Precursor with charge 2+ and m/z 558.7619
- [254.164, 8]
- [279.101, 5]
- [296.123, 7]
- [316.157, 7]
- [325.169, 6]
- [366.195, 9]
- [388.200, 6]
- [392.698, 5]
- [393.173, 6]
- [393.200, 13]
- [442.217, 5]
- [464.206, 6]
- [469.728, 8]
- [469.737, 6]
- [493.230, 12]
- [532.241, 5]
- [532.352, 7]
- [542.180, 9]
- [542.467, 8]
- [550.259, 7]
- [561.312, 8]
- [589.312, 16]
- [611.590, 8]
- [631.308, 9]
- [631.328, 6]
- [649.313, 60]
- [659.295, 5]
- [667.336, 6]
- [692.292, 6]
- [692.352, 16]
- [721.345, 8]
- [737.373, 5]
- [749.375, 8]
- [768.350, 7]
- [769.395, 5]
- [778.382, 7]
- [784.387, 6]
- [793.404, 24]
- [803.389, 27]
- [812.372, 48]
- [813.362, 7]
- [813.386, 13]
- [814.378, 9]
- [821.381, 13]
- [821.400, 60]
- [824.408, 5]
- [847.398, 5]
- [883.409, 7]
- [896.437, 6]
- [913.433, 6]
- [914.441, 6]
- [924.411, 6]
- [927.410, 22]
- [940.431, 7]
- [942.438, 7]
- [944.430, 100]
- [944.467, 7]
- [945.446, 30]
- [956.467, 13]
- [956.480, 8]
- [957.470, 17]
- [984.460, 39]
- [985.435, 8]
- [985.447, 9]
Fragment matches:
* 944.430 = y7
* 821.400 = b7
* 649.313 = internal PRYMT
* 812.372 = internal PRYMTY
* 984.460 = b8
* 803.389 = b7-H2O
* 793.404 = a7
* 927.410 = y7-NH3
* 589.312 = b5
* 956.467 = a8
* 561.312 = a5
* 296.123 = y2
* 464.206 = y7-NH3++
* 279.101 = y2-NH3
Peptide matches:
- ATPRYMTYN, probability 99%
Modified residues: none | Molecular formula: C49H73N13O15S | Precursor error: +2.0 ppm | Explained intensity: 52% | Backbone bonds with an ion: 4 of 8 | Source protein: 26S proteasome regulatory subunit 7 (Psmc2, P46471) | Protein's organism: Mus musculus

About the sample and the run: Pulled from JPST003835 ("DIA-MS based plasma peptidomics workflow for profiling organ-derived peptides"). Species of origin: Mus musculus. Conditions of this sample: material: liver; extract: endogenous peptide extract. Take into account that no protease digestion was applied to these peptides. Mass spectrometer used: timsTOF HT.